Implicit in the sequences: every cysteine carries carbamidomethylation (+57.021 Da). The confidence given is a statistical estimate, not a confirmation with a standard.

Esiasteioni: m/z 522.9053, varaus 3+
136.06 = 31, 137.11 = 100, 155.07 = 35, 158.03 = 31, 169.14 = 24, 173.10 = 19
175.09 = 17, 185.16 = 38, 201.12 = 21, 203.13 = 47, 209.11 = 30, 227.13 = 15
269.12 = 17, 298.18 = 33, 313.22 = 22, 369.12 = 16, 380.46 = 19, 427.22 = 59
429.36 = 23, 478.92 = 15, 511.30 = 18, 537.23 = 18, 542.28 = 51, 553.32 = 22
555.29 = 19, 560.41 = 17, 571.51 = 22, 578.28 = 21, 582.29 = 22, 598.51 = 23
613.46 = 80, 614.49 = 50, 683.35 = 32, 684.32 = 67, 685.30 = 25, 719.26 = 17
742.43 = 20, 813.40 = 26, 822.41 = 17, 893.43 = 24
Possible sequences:
  AGAPAEEGAEAADNQR[Label:13C(6)15N(4)], high, 99%
Formula: C55[13C]6H97N17[15N]4O27; Theoretical neutral mass: 1565.6945 Da; Precursor mass error: -0.3 ppm; Matched intensity: 33%; Backbone bonds with an ion: 8 of 15; From protein: Coiled-coil domain-containing protein 8 (CCDC8, Q9H0W5); Residues: 345-360; Order not fixed by the main ion series: A1-G8
Explained peaks:
* 613.46 = y5
* 684.32 = y6
* 427.22 = y3
* 542.28 = y4
* 185.16 = y1
* 683.35 = b8
* 813.40 = y7
* 685.30 = y6 isotope
* 313.22 = y2

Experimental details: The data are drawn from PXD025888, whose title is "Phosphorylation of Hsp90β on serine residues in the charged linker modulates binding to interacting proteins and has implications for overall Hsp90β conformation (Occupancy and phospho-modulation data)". Organism: Homo sapiens. The measurements were made on Orbitrap Fusion. Fragment tolerance: 0.5 m/z.